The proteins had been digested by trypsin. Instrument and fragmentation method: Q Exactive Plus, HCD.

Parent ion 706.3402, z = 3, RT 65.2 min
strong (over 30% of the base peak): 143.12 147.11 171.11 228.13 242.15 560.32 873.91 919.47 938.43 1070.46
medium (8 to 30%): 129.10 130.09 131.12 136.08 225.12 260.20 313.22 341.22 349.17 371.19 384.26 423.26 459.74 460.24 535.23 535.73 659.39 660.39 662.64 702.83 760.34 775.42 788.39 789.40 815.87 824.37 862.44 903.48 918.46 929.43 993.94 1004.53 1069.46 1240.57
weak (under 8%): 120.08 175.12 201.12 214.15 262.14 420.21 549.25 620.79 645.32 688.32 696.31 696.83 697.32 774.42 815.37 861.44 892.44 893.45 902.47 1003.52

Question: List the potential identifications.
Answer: LQEVQDDLERVNEEASDK
Reliability: 99%

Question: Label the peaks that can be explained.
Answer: 129.10 is y1-H2O | 130.09 is y1-NH3 | 147.11 is y1 | 214.15 is a2 | 225.12 is b2-NH3 | 242.15 is b2 | 262.14 is y2 | 349.17 is y3 | 371.19 is b3 | 420.21 is y4 | 549.25 is y5 | 645.32 is y11^2 | 696.31 is b6-NH3 | 702.83 is y12^2 | 760.34 is y13^2 | 815.37 is y14-H2O^2 | 815.87 is y14-NH3^2 | 824.37 is y14^2 | 873.91 is y15^2 | 929.43 is y16-H2O^2 | 938.43 is y16^2 | 993.94 is y17-NH3^2

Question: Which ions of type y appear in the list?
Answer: y1, y2, y3, y4, y5, y11, y12, y13, y14, y15 and y16.

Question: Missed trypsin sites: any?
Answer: 1 skipped, after R10.

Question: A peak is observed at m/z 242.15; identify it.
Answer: m/z 242.15 corresponds to b2, i.e. the first 2 residues (LQ), charge 1+.

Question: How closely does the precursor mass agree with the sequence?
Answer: The expected m/z is 706.3379, making the error +3.2 ppm.